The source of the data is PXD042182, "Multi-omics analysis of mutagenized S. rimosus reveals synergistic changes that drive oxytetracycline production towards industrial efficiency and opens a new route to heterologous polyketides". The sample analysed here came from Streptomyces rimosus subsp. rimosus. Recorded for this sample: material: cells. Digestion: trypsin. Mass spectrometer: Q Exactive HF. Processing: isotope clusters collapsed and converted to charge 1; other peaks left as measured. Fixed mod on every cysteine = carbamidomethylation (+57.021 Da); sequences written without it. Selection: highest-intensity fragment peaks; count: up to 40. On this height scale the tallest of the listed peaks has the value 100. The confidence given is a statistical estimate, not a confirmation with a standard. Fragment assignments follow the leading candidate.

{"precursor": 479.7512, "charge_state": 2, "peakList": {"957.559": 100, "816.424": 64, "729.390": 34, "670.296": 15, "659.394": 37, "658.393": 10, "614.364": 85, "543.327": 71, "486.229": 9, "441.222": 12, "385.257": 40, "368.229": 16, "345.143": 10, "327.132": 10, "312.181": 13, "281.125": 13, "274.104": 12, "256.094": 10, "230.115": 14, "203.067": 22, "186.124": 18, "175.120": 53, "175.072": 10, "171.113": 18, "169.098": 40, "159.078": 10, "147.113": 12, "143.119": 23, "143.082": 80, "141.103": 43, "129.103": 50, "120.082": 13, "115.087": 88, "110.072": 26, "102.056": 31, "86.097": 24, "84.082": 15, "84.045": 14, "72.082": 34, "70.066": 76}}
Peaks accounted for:
70.066	immonium P
86.097	immonium L/I
115.087	a2
143.082	b2
159.078	int AS
175.072	int SD-CO
175.120	y1
203.067	int SD
230.115	b3
256.094	int ASD-H2O
274.104	int ASD
327.132	b4-H2O
345.143	b4
368.229	y3-NH3
385.257	y3
543.327	y5
614.364	y6
729.390	y7
816.424	y8
Sequence: AASDAGTPIR
Posterior probability: 0.99
Elemental formula: C39H67N13O15; Error: -0.1 ppm; Bond coverage: 6 of 9; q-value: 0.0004; Source protein: 4-hydroxy-3-methylbut-2-en-1-yl diphosphate synthase (flavodoxin) (ispG2, A0ABY3YYD4); Species: Streptomyces rimosus; Order not shown by the fragments: G6-T7, P8-I9